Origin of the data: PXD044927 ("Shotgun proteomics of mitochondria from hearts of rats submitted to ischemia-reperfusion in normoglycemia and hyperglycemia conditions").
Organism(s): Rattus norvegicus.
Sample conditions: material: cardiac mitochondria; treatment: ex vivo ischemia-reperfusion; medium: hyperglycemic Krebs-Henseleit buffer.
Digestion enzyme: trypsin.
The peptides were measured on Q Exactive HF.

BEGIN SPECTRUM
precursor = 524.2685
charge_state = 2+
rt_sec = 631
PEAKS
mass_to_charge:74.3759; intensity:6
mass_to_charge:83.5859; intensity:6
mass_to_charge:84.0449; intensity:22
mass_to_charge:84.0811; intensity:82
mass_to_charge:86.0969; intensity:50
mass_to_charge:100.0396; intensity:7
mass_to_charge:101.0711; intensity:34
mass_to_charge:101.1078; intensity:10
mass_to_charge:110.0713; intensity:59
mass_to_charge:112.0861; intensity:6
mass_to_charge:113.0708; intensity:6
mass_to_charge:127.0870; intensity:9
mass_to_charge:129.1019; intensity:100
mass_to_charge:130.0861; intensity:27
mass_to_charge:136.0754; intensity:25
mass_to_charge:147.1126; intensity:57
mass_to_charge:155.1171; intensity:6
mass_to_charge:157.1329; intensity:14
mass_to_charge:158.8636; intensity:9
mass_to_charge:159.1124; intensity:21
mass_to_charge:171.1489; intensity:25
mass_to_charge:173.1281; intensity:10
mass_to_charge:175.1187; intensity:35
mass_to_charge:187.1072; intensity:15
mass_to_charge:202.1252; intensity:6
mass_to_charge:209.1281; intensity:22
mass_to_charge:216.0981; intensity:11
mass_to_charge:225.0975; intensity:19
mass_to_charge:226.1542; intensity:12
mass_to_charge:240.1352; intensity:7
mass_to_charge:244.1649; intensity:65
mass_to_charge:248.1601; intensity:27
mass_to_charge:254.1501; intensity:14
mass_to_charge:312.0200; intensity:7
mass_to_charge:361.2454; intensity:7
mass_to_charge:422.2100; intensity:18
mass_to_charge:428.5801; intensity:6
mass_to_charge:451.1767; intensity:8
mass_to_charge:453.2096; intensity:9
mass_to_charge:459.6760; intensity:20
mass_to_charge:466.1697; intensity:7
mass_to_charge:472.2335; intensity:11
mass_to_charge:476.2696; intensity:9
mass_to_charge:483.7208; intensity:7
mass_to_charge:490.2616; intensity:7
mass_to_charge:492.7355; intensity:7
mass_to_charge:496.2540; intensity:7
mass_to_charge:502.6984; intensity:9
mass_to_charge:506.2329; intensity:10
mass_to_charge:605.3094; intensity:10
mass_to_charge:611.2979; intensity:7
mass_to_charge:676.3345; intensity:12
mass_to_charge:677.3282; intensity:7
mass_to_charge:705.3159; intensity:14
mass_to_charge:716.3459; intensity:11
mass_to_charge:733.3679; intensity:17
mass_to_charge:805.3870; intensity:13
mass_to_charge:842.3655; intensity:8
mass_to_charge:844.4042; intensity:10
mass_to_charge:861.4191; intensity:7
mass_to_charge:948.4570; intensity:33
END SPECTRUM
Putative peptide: VSQQEDITK
Probability: 0.99
Modifications: none | Elemental formula: C43H74N12O18 | Calculated monoisotopic mass: 1046.5244 Da | Error: -1.9 ppm | Share of listed intensity explained: 50% | Taxon: Rattus norvegicus | Observed mass: 1046.522 Da | Order not fixed by the main ion series: none
Fragment annotation:
* 147.1126 = y1
* 248.1601 = y2
* 361.2454 = y3
* 476.2696 = y4
* 605.3094 = y5
* 733.3679 = y6
* 861.4191 = y7
* 948.4570 = y8
* 187.1072 = b2
* 129.1019 = y1-H2O
* 130.0861 = y1-NH3
* 716.3459 = y6-NH3
* 844.4042 = y7-NH3
* 422.2100 = y7-H2O^2
* 159.1124 = a2
* 84.0449 = E-H2O immonium
* 84.0811 = K-NH3 immonium
* 86.0969 = L/I immonium
* 101.0711 = Q immonium
* 101.1078 = K immonium